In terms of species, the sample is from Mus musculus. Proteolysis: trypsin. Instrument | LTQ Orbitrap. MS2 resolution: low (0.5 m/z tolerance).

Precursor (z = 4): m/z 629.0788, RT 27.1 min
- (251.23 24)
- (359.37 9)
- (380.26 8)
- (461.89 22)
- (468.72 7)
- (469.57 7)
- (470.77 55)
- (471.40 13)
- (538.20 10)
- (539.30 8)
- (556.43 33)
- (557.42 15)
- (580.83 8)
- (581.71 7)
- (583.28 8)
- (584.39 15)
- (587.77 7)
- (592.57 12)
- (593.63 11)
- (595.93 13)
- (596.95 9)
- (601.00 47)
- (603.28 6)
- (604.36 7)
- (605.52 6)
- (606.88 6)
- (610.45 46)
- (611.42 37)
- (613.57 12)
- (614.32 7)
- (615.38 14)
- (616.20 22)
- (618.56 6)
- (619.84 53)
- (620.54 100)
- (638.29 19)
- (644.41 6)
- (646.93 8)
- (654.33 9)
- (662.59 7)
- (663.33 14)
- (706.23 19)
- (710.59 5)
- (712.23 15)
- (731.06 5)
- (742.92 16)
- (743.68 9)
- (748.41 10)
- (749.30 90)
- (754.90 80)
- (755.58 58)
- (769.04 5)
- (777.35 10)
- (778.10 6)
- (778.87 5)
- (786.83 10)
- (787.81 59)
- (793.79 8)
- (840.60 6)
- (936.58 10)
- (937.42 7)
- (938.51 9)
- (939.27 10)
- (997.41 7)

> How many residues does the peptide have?
22 residues.

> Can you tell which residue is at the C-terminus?
K = lysine.

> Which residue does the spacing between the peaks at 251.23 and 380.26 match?
Spacing 129.03 -> glutamate (E), residue mass 129.04.

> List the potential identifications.
LHEEEPPQNMK(+6)PHPGSDK(+6)PLSK(+6)
Posterior probability: 0.99

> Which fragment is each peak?
| m/z | ion |
|---|---|
| 787.81 | b13^2+ or b21^3+ |
| 470.77 | y9^2+ |
| 251.23 | b2 |
| 638.29 | b5 |
| 712.23 | y19^3+ or y13-NH3^2+ |
| 584.39 | y5 |
| 777.35 | y14^2+ |
| 938.51 | y17^2+ |
| 380.26 | b3 |
| 603.28 | b10^2+ |

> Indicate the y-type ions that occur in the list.
y5, y9, y14 and y17.